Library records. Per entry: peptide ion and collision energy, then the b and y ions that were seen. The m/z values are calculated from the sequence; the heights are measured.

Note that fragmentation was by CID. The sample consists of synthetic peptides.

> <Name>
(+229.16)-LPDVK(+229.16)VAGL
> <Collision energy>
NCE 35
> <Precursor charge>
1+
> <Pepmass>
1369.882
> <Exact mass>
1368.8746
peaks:
(555.33 170)[b3] (654.40 70)[b4] (716.49 90)[y5] (815.56 400)[y6] (1011.66 569)[b5]
(1027.63 999)[y8] (1110.73 569)[b6] (1181.77 519)[b7] (1238.79 230)[b8]

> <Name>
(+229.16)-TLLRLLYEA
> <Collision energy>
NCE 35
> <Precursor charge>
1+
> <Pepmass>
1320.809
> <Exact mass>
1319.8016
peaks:
(444.30 70)[b2] (557.39 100)[b3] (713.49 140)[b4] (764.43 30)[y6] (826.57 40)[b5]
(877.51 30)[y7] (939.66 60)[b6] (990.60 50)[y8] (1102.72 150)[b7] (1231.76 999)[b8]

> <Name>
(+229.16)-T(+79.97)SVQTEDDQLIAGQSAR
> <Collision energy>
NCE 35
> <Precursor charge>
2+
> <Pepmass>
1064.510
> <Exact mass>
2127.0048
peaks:
(333.19 20)[y3] (411.18 120)[b1] (461.25 20)[y4] (498.22 30)[b2] (518.27 140)[y5]
(589.31 340)[y6] (597.28 80)[b3] (702.39 170)[y7] (725.34 130)[b4] (766.37 10)[y14++]
(815.47 100)[y8] (826.39 30)[b5] (943.53 999)[y9] (955.43 110)[b6] (1058.56 30)[y10]
(1070.46 70)[b7] (1173.59 210)[y11] (1185.49 410)[b8] (1302.63 120)[y12] (1313.55 40)[b9]
(1403.68 240)[y13] (1426.63 80)[b10] (1531.73 130)[y14] (1539.71 150)[b11] (1610.75 70)[b12]
(1630.80 80)[y15] (1667.77 10)[b13] (1717.84 320)[y16] (1795.83 20)[b14] (1953.90 10)[b16]

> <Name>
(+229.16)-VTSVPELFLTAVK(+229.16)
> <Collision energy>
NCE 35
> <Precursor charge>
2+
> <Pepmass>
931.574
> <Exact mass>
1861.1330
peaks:
(329.24 80)[b1] (376.28 120)[y1] (430.29 100)[b2] (475.34 70)[y2] (517.32 320)[b3]
(546.38 70)[y3] (616.39 400)[b4] (647.43 110)[y4] (760.51 90)[y5] (842.48 80)[b6]
(907.58 110)[y6] (955.57 90)[b7] (1020.67 70)[y7] (1102.63 80)[b8] (1149.71 20)[y8]
(1215.72 50)[b9] (1246.76 999)[y9] (1316.77 30)[b10] (1345.83 50)[y10] (1387.80 20)[b11]
(1432.86 50)[y11] (1486.87 50)[b12] (1533.91 120)[y12]

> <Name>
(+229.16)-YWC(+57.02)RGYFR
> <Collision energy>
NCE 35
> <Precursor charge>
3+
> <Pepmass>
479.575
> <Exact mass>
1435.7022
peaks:
(175.12 160)[y1] (243.13 20)[y3++] (322.19 170)[y2] (349.69 90)[y5++] (393.23 210)[b1]
(429.71 80)[y6++] (448.23 549)[b4++] (485.25 100)[y3] (522.75 90)[y7++] (542.27 769)[y4]
(558.27 599)[b6++] (579.31 270)[b2] (631.80 999)[b7++] (739.34 140)[b3] (1115.53 10)[b6]

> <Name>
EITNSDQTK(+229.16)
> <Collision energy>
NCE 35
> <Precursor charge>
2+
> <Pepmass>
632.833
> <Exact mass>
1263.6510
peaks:
(243.13 14)[b2] (344.18 42)[b3] (376.28 652)[y1] (458.22 42)[b4] (461.25 125)[y6++]
(477.32 597)[y2] (511.77 958)[y7++] (545.26 97)[b5] (568.31 55)[y8++] (605.38 999)[y3]
(660.28 83)[b6] (720.41 278)[y4] (788.34 83)[b7] (807.44 305)[y5] (889.39 111)[b8]
(921.48 153)[y6] (1022.53 97)[y7]

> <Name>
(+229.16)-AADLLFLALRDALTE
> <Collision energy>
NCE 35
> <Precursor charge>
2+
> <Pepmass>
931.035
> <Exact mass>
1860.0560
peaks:
(301.21 90)[b1] (372.24 90)[b2] (487.27 999)[b3] (600.36 290)[b4] (657.41 110)[b10++]
(704.36 100)[y6] (713.44 420)[b5] (714.92 709)[b11++] (750.44 350)[b12++] (806.98 739)[b13++]
(817.44 160)[y7] (857.51 480)[b14++] (860.51 420)[b6] (888.48 250)[y8] (973.59 280)[b7]
(1001.56 230)[y9] (1044.63 260)[b8] (1148.63 390)[y10] (1157.71 70)[b9] (1261.72 230)[y11]
(1313.81 20)[b10] (1374.80 759)[y12] (1428.84 20)[b11] (1489.83 100)[y13] (1499.88 30)[b12]
(1560.86 130)[y14] (1612.96 40)[b13]

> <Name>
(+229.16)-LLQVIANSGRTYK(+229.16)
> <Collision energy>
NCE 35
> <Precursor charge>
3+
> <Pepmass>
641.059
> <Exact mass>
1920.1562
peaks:
(343.25 318)[b1] (376.28 318)[y1] (398.75 68)[y4++] (427.26 45)[y5++] (456.34 250)[b2]
(470.77 91)[y6++] (527.80 45)[y7++] (539.34 250)[y2] (563.31 136)[y8++] (584.40 386)[b3]
(619.86 999)[y9++] (669.39 182)[y10++] (683.47 522)[b4] (691.92 45)[b11++] (733.42 363)[y11++]
(773.45 114)[b12++] (789.96 681)[y12++] (796.55 250)[b5] (853.51 23)[y5] (867.59 182)[b6]
(981.63 68)[b7] (1054.58 45)[y7] (1068.66 23)[b8] (1125.62 114)[y8] (1238.71 45)[y9]

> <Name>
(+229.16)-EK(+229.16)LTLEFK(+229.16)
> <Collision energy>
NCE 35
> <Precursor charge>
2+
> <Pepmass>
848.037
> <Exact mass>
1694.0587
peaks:
(359.21 100)[b1] (376.28 330)[y1] (465.80 40)[b4++] (522.35 90)[b5++] (523.34 909)[y2]
(586.87 180)[b6++] (652.39 330)[y3] (660.40 100)[b7++] (668.93 689)[y7++] (716.47 480)[b2]
(765.47 250)[y4] (829.55 310)[b3] (866.52 420)[y5] (930.60 240)[b4] (979.60 370)[y6]
(1043.69 340)[b5] (1172.73 999)[b6] (1319.80 290)[b7] (1336.86 210)[y7]

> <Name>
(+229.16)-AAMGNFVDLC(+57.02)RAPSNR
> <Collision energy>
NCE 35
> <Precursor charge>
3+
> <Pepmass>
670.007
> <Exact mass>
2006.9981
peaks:
(272.65 20)[y5++] (301.21 60)[b1] (350.70 30)[y6++] (372.24 80)[b2] (376.19 100)[y3]
(430.71 50)[y7++] (473.25 170)[y4] (487.25 999)[y8++] (503.28 100)[b3] (544.28 230)[y5]
(560.31 70)[b4] (594.30 30)[y10++] (674.35 150)[b5] (700.38 20)[y6] (724.86 40)[y12++]
(732.87 240)[b11++] (753.37 90)[y13++] (768.39 150)[b12++] (816.91 50)[b13++] (818.89 80)[y14++]
(821.42 180)[b6] (854.41 180)[y15++] (860.42 60)[y7] (917.45 480)[b15++] (920.49 100)[b7]
(973.50 50)[y8] (1035.51 450)[b8] (1148.60 30)[b9]

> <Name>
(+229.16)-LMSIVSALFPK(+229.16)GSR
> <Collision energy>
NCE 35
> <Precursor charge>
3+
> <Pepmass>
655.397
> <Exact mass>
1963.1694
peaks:
(319.17 41)[y3] (343.25 245)[b1] (387.25 306)[y5++] (460.78 245)[y6++] (474.29 163)[b2]
(517.32 82)[y7++] (552.84 143)[y8++] (561.33 326)[b3] (645.89 82)[y10++] (674.41 530)[b4]
(676.43 82)[y4] (702.43 143)[y11++] (745.95 469)[y12++] (773.48 999)[y5] (811.47 877)[y13++]
(823.51 41)[b11++] (852.02 41)[b12++] (860.51 204)[b6] (895.54 347)[b13++] (920.55 367)[y6]
(931.55 265)[b7] (1033.64 163)[y7] (1044.63 224)[b8] (1104.67 102)[y8] (1191.70 285)[y9]
(1290.77 82)[y10]

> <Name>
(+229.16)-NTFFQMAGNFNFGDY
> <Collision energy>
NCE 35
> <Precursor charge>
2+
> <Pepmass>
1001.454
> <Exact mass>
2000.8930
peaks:
(344.21 37)[b1] (445.26 55)[b2] (501.20 167)[y4] (592.33 259)[b3] (615.24 203)[y5]
(739.40 407)[b4] (762.31 222)[y6] (867.46 925)[b5] (876.35 130)[y7] (933.37 555)[y8]
(1069.53 999)[b7] (1126.56 222)[b8] (1135.45 296)[y10] (1240.60 444)[b9] (1263.51 203)[y11]
(1387.67 481)[b10] (1410.58 148)[y12] (1501.71 185)[b11] (1648.78 37)[b12] (1658.69 19)[y14]

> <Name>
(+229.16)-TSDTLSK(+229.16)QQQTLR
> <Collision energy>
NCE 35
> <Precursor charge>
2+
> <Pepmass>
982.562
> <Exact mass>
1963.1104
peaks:
(331.22 20)[b1] (389.25 20)[y3] (418.25 40)[b2] (517.31 30)[y4] (533.28 539)[b3]
(565.85 20)[y7++] (609.36 30)[y8++] (634.32 70)[b4] (645.37 70)[y5] (660.38 10)[b8++]
(665.90 20)[y9++] (716.43 999)[y10++] (724.41 50)[b9++] (747.41 110)[b5] (773.43 140)[y6]
(788.44 100)[b10++] (817.46 110)[y12++] (834.44 70)[b6] (838.96 90)[b11++] (895.51 240)[b12++]
(1130.68 60)[y7] (1191.70 50)[b7] (1217.72 150)[y8] (1319.76 80)[b8] (1330.80 100)[y9]
(1431.85 579)[y10] (1447.82 30)[b9] (1546.88 20)[y11] (1575.87 40)[b10] (1633.91 70)[y12]
(1676.92 40)[b11] (1790.01 110)[b12]